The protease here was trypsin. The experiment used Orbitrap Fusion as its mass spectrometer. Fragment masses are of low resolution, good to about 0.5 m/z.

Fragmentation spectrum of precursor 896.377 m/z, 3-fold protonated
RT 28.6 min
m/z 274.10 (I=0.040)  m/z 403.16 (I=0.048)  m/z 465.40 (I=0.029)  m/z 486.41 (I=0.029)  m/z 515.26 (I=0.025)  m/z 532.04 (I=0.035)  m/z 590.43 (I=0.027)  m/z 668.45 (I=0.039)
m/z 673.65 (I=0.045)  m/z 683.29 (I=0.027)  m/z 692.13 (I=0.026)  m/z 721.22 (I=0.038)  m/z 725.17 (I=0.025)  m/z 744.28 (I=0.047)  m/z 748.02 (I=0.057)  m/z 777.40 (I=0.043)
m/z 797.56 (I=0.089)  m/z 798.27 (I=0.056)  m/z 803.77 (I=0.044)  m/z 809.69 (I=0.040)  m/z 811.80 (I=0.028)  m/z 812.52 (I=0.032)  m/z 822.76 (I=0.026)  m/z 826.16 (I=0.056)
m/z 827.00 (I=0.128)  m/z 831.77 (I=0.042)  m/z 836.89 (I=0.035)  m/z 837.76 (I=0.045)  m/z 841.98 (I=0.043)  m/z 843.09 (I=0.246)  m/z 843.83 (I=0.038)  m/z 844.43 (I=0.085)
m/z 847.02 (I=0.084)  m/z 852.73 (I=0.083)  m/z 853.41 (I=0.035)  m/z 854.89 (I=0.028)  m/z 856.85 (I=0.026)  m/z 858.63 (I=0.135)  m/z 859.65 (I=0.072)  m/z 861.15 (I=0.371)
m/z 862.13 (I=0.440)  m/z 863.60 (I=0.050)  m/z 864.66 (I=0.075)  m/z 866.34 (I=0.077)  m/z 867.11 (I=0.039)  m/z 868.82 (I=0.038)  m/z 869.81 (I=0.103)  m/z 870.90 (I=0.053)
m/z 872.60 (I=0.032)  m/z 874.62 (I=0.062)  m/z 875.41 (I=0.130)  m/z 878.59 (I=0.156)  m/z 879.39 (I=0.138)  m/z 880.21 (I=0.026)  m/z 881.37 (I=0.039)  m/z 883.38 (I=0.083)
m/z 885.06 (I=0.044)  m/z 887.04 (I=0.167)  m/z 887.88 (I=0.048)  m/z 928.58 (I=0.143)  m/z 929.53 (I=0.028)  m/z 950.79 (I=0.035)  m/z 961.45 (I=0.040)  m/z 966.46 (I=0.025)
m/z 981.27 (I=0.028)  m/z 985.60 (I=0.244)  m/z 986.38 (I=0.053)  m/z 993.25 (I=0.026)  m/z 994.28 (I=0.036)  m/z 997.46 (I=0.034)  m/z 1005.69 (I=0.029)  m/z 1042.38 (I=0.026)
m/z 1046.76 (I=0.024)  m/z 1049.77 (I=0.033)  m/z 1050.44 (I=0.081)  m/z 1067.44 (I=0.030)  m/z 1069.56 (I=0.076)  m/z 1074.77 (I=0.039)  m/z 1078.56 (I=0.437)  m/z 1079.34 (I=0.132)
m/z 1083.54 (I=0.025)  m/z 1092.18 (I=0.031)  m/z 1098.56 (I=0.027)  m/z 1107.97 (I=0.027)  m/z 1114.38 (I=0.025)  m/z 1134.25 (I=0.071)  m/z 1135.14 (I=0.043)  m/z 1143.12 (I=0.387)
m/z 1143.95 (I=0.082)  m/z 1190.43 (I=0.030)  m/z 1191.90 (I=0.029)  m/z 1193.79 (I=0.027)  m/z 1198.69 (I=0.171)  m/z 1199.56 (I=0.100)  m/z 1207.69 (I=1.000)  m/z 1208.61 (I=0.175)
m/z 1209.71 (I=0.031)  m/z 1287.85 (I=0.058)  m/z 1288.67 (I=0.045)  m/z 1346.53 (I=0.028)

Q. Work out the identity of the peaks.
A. 1346.53 (y_11); 885.06 (y_14^2); 928.58 (y_15^2); 985.60 (y_16^2); 1050.44 (y_17^2); 1078.56 (y_18^2); 1143.12 (y_19^2); 1207.69 (y_20^2); 274.10 (b_2); 403.16 (b_3); 861.15 (b_14^2); 1198.69 (y_20-H2O^2)

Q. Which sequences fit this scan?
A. LC[+57.0215]EEGENSFQFSYEDDM[+15.9949]SIKDK, very strong

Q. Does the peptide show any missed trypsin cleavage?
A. 1; cleavage was missed after K20.